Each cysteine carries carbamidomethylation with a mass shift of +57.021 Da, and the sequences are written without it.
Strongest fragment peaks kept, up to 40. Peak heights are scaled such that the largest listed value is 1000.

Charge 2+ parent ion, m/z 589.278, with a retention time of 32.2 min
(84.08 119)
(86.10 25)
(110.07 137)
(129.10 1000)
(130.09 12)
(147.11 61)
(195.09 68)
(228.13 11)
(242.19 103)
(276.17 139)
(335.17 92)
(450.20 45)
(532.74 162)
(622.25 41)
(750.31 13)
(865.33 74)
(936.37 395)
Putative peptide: LKADQGDDGMK, near certain, 99%
Modified residues: none
Molecular formula: C47H80N14O19S
Calculated monoisotopic mass: 1176.5445 Da
Share of listed intensity explained: 86%
Source protein: Uncharacterized protein (PP_0020, Q88RV9)
Position in protein: 161-171
Species: Pseudomonas putida
Precursor neutral mass: 1176.541 Da
Order not fixed by the main ion series: G6-D7, G9-M10
Peak identities:
- imm. K-17, 84.08
- imm. L/I, 86.10
- y1-18, 129.10
- y1-17, 130.09
- y1, 147.11
- b2, 242.19
- y3, 335.17
- y4, 450.20
- y10^2+, 532.74
- y6, 622.25
- y7, 750.31
- y8, 865.33
- y9, 936.37

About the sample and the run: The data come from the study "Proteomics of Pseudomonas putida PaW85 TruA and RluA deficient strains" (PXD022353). The sample comes from Pseudomonas putida KT2440. Experimental condition: strain: PaW85 (KT2440 isogenic); material: whole cells; genotype: rluA deletion; medium: M9 glucose + casamino acids; time: mid-log phase. Protein digestion was performed with trypsin. Spectrometer: LTQ Orbitrap XL.